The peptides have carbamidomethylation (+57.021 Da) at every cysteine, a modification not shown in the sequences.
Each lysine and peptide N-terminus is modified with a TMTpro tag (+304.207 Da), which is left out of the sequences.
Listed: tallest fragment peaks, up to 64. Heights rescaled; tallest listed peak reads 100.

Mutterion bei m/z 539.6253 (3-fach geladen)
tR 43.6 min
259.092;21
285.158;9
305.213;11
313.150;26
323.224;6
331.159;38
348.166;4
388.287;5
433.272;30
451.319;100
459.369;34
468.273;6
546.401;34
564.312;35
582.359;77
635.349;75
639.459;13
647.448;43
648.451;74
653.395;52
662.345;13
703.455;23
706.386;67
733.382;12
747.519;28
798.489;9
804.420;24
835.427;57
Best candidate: QMAAEEAMK, 0.99
Chemical formula: C56[13C]14H119N13[15N]4O21S2; Theoretical neutral mass: 1615.8559 Da; Bonds covered: 8 of 8; Organism: Homo sapiens; Measured neutral mass: 1615.854 Da
Interpreted peaks: 451.32 y1; 582.36 y2; 653.40 y3; 433.27 b1; 564.31 b2; 635.35 b3; 706.39 b4; 835.43 b5; 259.09 internal-EE; 305.21 intact tag

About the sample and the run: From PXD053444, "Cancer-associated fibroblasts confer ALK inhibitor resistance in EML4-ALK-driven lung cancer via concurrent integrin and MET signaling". The sample under study is from Homo sapiens. The study asks how cancer-associated fibroblasts make EML4-ALK-driven non-small cell lung cancer cells resistant to ALK kinase inhibitors. Cell-type-specific labelling with amino acid precursors (CTAP) was combined with TMTpro 16-plex expression proteomics to compare cancer cells in monoculture and in coculture with fibroblasts, treated with vehicle (DMSO) or an ALK inhibitor, with 4 replicates each. All runs here are high-pH fractions of one multiplexed pool. Sample conditions: run type: fraction series; extract: whole proteome (no phospho-enrichment); tmt channels: vehicle (DMSO) or ALK inhibitor (AL1), monoculture or coculture with fibroblasts, 4 replicates each; fraction: 10. Enzymatic digestion was performed using trypsin. Source instrument: Q Exactive.